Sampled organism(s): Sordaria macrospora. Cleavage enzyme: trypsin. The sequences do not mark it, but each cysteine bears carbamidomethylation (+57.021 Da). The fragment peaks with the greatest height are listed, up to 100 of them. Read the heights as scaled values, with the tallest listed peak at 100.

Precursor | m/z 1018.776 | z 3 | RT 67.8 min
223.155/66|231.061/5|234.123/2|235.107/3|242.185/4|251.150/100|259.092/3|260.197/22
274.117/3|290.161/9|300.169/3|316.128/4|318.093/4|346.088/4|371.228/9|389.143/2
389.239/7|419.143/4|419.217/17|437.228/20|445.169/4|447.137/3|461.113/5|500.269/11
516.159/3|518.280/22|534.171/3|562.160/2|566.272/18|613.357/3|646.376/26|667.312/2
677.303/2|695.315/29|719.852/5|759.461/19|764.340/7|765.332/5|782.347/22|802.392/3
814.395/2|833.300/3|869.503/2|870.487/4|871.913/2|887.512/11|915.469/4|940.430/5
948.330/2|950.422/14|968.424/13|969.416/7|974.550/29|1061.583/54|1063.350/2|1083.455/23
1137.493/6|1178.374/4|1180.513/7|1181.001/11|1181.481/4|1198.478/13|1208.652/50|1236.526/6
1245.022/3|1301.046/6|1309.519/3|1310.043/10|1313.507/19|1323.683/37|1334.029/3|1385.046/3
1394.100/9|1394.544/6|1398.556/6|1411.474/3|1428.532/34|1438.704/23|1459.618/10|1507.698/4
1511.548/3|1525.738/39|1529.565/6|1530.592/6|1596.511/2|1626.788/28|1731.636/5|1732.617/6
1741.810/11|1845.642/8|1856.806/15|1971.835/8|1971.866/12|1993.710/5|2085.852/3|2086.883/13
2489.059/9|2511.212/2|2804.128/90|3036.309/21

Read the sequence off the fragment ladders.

The precursor is at m/z 1018.776, its charge is 3+, and its neutral mass is 3053.306 Da.

y series, reading in from the C-terminus, initial value water plus a proton (19.018):
y2 260.197: +241.179 = a gap consistent with K + L/I
y3 389.239: +129.042 = E
y4 518.280: +129.041 = E
y5 646.376: +128.096 = K
y6 759.461: +113.085 = L/I
y7 887.512: +128.051 = Q
y8 974.550: +87.038 = S
y9 1061.583: +87.033 = S
y10 1208.652: +147.069 = F
y11 1323.683: +115.031 = D
y12 1438.704: +115.021 = D
y13 1525.738: +87.034 = S
y14 1626.788: +101.050 = T
y15 1741.810: +115.022 = D
y17 1971.866: +230.056 = tentatively D + D
y18 2086.883: +115.017 = D
Delta mass, final y ion to intact peptide (MH+): 967.43 = unidentified residues

Beginning at a proton (1.007), read the b ions from the N-terminus:
b2 251.150: +250.143 = a gap consistent with H + L/I
b3 437.228: +186.078 = W
b4 566.272: +129.044 = E
b5 695.315: +129.043 = E
b6 782.347: +87.032 = S
b7 968.424: +186.077 = W
b8 1083.455: +115.031 = D
b9 1198.478: +115.023 = D
b10 1313.507: +115.029 = D
b11 1428.532: +115.025 = D
b12 1529.565: +101.033 = T
b14 1731.636: +202.071 = a gap consistent with A + M, or D + S

The steps fix [250.143]WEESWDDDDTSDDFSSQLKEE[241.179], where a mass stands for residues that they leave open. Any L could be I.

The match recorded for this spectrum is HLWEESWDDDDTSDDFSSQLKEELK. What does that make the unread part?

- HL: calculated 250.143, observed 250.143
- LK: calculated 241.179, observed 241.179
Whole peptide: calculated 3053.305 Da, measured 3053.306.

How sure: 99%
Annotation: 260.197: y2 | 389.239: y3 | 518.280: y4 | 646.376: y5 | 759.461: y6 | 887.512: y7 | 974.550: y8 | 1061.583: y9 | 1208.652: y10 | 1323.683: y11 | 1438.704: y12 | 719.852: y12(2+) | 1525.738: y13 | 1626.788: y14 | 1741.810: y15 | 1971.866: y17 | 2086.883: y18 | 1180.513: y20(2+) | 2489.059: y21 | 1245.022: y21(2+) | 251.150: b2 | 437.228: b3 | 566.272: b4 | 695.315: b5 | 782.347: b6 | 968.424: b7 | 1083.455: b8 | 1198.478: b9 | 1313.507: b10 | 1428.532: b11 | 1529.565: b12 | 1731.636: b14 | 242.185: y2-18 | 371.228: y3-18 | 500.269: y4-18 | 869.503: y7-18 | 870.487: y7-17 | 1301.046: y22-17(2+) | 419.217: b3-18 | 677.303: b5-18 | 764.340: b6-18 | 950.422: b7-18 | 223.155: a2 | 940.430: a7 | 231.061: int(DD) | 235.107: int(FS) | 259.092: int(EE) | 274.117: int(SW) | 300.169: int(LW) | 316.128: int(WE) | 318.093: int(SDD) | 346.088: int(DDD) | 389.143: int(SWD) | 419.143: int(DDTS) | 445.169: int(WEE) | 447.137: int(DDDT) | 461.113: int(DDDD)